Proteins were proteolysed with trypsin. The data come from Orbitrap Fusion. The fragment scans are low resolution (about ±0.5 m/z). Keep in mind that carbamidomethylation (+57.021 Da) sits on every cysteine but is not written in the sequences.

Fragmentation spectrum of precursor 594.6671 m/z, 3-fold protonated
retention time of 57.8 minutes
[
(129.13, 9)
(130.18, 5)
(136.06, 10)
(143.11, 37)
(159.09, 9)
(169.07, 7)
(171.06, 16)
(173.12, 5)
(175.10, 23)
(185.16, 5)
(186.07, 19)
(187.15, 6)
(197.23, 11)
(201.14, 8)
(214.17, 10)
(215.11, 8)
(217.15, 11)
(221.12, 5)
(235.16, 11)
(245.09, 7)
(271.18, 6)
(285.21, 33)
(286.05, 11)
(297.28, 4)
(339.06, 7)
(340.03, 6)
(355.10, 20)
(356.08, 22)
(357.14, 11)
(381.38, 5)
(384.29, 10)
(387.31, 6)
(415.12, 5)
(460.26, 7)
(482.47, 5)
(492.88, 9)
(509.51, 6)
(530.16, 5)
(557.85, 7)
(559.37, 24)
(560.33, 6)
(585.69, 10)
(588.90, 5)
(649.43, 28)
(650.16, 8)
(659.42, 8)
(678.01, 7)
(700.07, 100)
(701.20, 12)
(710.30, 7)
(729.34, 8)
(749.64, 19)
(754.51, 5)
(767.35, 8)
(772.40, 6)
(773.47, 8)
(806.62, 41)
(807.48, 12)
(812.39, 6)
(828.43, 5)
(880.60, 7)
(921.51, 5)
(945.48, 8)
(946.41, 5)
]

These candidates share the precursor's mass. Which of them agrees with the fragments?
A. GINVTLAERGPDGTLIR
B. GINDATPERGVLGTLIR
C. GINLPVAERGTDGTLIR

The answer is A, GINVTLAERGPDGTLIR. b and y ions matched: 13 for A, 10 for B and 7 for C.

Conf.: high
Identified fragments:
175.10	y1 +R
201.14	y3++ +LI
559.37	y5 +GT
828.43	y8 +GPD
492.88	y9++ +R
649.43	y12++ +LAE
700.07	y13++ +T
749.64	y14++ +V
806.62	y15++ +N
171.06	b2 +GI
285.21	b3 +N
754.51	y7-NH3
143.11	a2
384.29	b4 or y3-NH3
560.33	y5 13C